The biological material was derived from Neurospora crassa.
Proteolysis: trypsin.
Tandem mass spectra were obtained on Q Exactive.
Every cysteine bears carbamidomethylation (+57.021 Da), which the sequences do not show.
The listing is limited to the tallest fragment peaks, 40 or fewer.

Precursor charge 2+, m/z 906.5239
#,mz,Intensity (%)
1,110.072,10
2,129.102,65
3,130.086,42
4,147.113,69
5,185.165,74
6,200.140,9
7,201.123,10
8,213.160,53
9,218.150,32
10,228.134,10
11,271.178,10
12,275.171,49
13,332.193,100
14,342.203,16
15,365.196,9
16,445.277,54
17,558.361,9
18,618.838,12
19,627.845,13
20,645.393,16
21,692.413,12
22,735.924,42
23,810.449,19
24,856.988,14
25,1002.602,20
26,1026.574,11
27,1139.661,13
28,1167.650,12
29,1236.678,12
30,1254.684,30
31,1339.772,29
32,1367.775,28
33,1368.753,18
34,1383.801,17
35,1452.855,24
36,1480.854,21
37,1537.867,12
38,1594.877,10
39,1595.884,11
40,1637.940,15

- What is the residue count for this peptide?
  The peptide is 17 residues long.

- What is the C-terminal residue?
  Lysine, written K.

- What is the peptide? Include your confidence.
  #1 VLESPQRPFLSILGGAK: near certain, 99%

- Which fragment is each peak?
  147.113 [y1], 218.150 [y2], 275.171 [y3], 332.193 [y4], 445.277 [y5], 558.361 [y6], 645.393 [y7], 1002.602 [y10], 1383.801 [y13], 692.413 [y13++], 735.924 [y14++], 856.988 [y16++], 213.160 [b2], 342.203 [b3], 810.449 [b7], 1167.650 [b10], 1254.684 [b11], 627.845 [b11++], 1367.775 [b12], 1480.854 [b13], 1537.867 [b14], 129.102 [y1-H2O], 130.086 [y1-NH3], 200.140 [y2-H2O], 201.123 [y2-NH3], 1236.678 [b11-H2O], 618.838 [b11-H2O++], 185.165 [a2], 1139.661 [a10], 1339.772 [a12], 1452.855 [a13], 228.134 [internal-LGG]